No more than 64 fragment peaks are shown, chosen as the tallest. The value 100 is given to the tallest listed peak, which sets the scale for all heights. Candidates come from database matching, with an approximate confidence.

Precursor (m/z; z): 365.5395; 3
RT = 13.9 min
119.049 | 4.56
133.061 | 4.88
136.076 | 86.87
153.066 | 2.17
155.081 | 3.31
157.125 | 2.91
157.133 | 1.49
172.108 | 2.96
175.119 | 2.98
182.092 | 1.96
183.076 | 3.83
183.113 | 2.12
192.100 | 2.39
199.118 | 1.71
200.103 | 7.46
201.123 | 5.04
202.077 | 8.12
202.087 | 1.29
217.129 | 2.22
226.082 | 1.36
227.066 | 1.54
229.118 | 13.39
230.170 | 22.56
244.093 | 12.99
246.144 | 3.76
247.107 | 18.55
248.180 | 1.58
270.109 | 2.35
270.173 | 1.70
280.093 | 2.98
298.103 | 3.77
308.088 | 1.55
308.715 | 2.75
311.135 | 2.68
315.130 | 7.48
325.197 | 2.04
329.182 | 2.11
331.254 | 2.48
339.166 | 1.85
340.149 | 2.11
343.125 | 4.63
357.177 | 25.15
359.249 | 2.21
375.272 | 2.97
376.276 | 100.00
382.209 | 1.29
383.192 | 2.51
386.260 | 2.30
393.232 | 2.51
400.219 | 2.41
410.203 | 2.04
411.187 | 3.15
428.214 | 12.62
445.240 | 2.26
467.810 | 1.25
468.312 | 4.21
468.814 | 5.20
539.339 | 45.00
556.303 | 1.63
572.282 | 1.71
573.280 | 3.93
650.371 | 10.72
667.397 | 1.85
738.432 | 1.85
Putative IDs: {"LDQAQYK(tmt)": 0.98}
Mods: a TMT 6/10/11-plex tag on K7 | Calculated monoisotopic mass: 1093.5971 Da | Precursor mass error: -0.4 ppm | Explained intensity: 74% | Bonds covered: 5 of 6 | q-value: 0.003 | Neutral mass: 1093.597 Da
Ion assignments:
y1: 376.276
y2: 539.339
y2++: 270.173
y3: 667.397
y4: 738.432
b2: 229.118
b3: 357.177
b4: 428.214
y1-NH3: 359.249
y3-NH3: 650.371
b3-H2O: 339.166
b3-NH3: 340.149
b4-H2O: 410.203
b4-NH3: 411.187
a2: 201.123
a3: 329.182
a4: 400.219
internal QA-CO: 172.108
internal QA: 200.103
internal DQ: 244.093
internal DQA: 315.130
Imm-Y: 136.076
intact tag: 230.170

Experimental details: The analysed material came from Chryseobacterium sp. P567. Conditions of this sample: strain: WX1; material: cells; time: 24 h; medium: doxycycline degradation medium. Proteins were digested with trypsin. The mass spectrometer used was Orbitrap Exploris 480, with HCD as the fragmentation method.